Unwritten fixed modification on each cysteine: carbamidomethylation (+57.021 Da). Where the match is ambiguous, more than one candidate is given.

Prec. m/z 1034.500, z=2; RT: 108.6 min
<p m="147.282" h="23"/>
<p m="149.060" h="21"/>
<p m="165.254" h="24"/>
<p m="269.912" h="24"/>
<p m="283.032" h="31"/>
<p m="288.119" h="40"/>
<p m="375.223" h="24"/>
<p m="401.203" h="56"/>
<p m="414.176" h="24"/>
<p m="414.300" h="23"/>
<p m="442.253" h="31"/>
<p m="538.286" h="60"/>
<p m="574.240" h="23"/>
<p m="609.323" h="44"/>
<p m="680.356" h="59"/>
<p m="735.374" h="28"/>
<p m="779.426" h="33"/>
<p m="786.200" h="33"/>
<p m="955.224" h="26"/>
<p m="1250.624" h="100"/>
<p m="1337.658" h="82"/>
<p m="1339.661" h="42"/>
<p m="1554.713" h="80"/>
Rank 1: ISAELGCSPTSADVAAYLDK
Posterior probability: 90%
Mods: only the fixed ones
Elemental formula: C88H142N22O33S
Explained intensity: 62%
Backbone bonds with an ion: 9 of 19
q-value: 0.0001
Protein match: Kynureninase (KYNU, A0A671YWE1)
Protein's organism: Sparus aurata
Stretches of unproven order: I1-E4, G6-C7, P9-D13, L18-K20
Fragment ions: {"288.119": "internal-SAE", "375.223": "y3", "401.203": "b4", "538.286": "y4", "609.323": "y5", "680.356": "y6", "779.426": "y7", "1250.624": "y12", "1337.658": "y13", "1554.713": "y15"}

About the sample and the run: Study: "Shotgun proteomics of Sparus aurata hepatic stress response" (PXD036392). The sample is from Sparus aurata. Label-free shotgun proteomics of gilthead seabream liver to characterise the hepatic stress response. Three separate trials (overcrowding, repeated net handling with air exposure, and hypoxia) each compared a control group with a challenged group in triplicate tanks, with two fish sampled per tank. Enzyme used for proteolysis: trypsin. Analysis was carried out on Q Exactive.